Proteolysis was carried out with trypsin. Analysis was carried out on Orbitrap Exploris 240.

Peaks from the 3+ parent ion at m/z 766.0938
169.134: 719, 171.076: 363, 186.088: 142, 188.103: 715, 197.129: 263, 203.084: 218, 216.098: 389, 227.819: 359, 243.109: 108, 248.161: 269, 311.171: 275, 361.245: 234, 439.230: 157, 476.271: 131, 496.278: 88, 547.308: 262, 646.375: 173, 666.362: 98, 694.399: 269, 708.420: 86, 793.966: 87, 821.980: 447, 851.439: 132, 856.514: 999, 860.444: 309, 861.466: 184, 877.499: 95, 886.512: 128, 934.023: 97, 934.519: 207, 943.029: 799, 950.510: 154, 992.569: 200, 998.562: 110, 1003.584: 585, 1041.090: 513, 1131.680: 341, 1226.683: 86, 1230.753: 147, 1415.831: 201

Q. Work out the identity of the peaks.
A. int(PV-CO) 169.134, int(QG) 186.088, a2 188.103, int(PV) 197.129, b2 216.098, int(NQ) 243.109, y2 248.161, int(PVN) 311.171, y3 361.245, int(PVNQ) 439.230, y4 476.271, int(PLVAD) 496.278, y5 547.308, y6 646.375, y20³⁺ 694.399, y13²⁺ 708.420, y16²⁺ 821.980, y8 856.514, y17-NH3²⁺ 877.499, y18-H2O²⁺ 934.023, y18-NH3²⁺ 934.519, y18²⁺ 943.029, y19²⁺ 992.569, y9 1003.584, y20²⁺ 1041.090, y10 1131.680, y11 1230.753, y13 1415.831

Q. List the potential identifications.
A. NTPVNQGGIGQVKFPLVADLTK - firm